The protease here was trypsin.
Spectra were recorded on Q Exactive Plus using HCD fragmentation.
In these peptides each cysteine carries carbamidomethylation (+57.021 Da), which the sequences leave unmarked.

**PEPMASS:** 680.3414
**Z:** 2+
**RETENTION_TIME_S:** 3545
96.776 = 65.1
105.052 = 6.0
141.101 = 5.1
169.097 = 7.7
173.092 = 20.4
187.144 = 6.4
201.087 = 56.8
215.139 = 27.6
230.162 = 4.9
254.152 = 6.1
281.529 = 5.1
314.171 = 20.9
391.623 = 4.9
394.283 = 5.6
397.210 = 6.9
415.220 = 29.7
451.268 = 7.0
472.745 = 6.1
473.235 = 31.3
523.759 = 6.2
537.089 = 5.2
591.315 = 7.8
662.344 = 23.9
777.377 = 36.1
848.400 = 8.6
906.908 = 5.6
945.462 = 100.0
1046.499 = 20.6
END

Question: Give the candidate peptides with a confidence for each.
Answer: AEITPAN(+0.98)ADTVTR, probability 99%

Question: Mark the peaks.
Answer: 141.101 [internal-PA-CO]; 169.097 [internal-PA]; 173.092 [a(2)]; 187.144 [internal-IT-CO]; 201.087 [b(2)]; 215.139 [internal-IT]; 314.171 [b(3)]; 397.210 [b(4)-H2O]; 415.220 [b(4)]; 473.235 [y(9)(2+)]; 523.759 [y(10)(2+)]; 591.315 [y(5)]; 662.344 [y(6)]; 777.377 [y(7)]; 848.400 [y(8)]; 945.462 [y(9)]; 1046.499 [y(10)]